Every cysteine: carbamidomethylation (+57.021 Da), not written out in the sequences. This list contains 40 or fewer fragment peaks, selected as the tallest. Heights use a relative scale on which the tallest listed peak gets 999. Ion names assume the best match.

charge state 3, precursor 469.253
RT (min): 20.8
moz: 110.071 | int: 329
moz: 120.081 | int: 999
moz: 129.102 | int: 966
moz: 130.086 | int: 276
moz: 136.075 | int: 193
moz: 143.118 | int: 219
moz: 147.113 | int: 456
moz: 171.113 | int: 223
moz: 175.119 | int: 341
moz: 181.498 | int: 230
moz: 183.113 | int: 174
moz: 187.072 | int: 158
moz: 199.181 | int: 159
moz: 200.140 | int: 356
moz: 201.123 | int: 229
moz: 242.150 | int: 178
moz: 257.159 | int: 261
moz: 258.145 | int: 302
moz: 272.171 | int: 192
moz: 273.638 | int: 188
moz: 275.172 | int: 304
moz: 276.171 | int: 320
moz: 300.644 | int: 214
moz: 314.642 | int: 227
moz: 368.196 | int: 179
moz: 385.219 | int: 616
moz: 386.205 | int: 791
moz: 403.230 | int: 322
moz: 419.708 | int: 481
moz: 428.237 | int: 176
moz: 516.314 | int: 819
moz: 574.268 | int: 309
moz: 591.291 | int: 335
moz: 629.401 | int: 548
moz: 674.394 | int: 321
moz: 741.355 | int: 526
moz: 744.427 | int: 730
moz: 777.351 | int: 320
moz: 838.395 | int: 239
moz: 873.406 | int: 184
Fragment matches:
147.113 → y1 +K
275.172 → y2 +Q
403.230 → y3 +Q
516.314 → y4 +I
629.401 → y5 +L
744.427 → y6 +D
276.171 → b2 +FK
591.291 → b5 +SNN
777.351 → b7 +AD
129.102 → y1-H2O
130.086 → y1-NH3
257.159 → y2-H2O
258.145 → y2-NH3
385.219 → y3-H2O
386.205 → y3-NH3
574.268 → b5-NH3
873.406 → b8-NH3
187.072 → int. AD
242.150 → int. IQ
120.081 → Imm-F
Possible sequences: {"FKSNNADLIQQK": "99%"}
Modifications: none; Monoisotopic mass: 1404.7361 Da; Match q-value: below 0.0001; Protein match: V-type proton ATPase subunit a (TGME49_232830, A0A125YQ93); Taxon: Toxoplasma gondii; Precursor neutral mass: 1404.737 Da

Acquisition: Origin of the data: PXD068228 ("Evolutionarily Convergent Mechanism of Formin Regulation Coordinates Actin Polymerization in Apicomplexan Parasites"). Organism of origin: Toxoplasma gondii ME49. Experimental condition: strain: ME49; extract: in-gel tryptic digest. Digestion enzyme: trypsin. MS instrument: Orbitrap Eclipse.